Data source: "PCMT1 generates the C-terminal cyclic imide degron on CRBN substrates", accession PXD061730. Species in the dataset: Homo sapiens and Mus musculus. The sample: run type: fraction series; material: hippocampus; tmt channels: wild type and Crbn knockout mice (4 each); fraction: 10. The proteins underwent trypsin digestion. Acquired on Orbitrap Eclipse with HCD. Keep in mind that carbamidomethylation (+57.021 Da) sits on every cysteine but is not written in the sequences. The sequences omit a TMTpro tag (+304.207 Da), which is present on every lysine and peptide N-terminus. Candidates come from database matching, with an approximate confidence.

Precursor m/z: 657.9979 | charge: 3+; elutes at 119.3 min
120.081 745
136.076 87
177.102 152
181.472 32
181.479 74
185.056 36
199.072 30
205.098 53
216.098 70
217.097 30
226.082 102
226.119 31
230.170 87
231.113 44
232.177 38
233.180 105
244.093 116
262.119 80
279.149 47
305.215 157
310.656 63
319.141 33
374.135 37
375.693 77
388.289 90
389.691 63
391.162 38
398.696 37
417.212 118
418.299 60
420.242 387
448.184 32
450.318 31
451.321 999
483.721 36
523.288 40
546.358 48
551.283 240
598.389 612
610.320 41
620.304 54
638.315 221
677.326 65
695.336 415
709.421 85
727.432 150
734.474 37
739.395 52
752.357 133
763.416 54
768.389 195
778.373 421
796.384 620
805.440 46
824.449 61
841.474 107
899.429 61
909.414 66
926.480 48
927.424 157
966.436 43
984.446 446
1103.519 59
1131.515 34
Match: DMSGTMGFNEFK - 0.99
Chemical formula: C74[13C]14H136N16[15N]4O26S2
Monoisotopic mass: 1970.9727 Da
Precursor error: -0.4 ppm
Matched intensity: 81%
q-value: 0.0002
Residues whose order the peaks leave open: none
Peak assignments:
120.081,imm(F)
177.102,internal GF-CO
205.098,internal GF
216.098,internal NE-CO
226.082,internal NE-H2O
244.093,internal NE
262.119,internal FN
305.215,tag ion
319.141,internal GFN
391.162,internal FNE
420.242,b1
448.184,internal GFNE
451.321,y1
523.288,y6²⁺
551.283,b2
598.389,y2
610.320,a3
620.304,b3-H2O
638.315,b3
677.326,b4-H2O
695.336,b4
709.421,y3-H2O
727.432,y3
768.389,a5
778.373,b5-H2O
796.384,b5
824.449,y4-NH3
841.474,y4
899.429,a6
909.414,b6-H2O
927.424,b6
966.436,b7-H2O
984.446,b7
1103.519,a8
1131.515,b8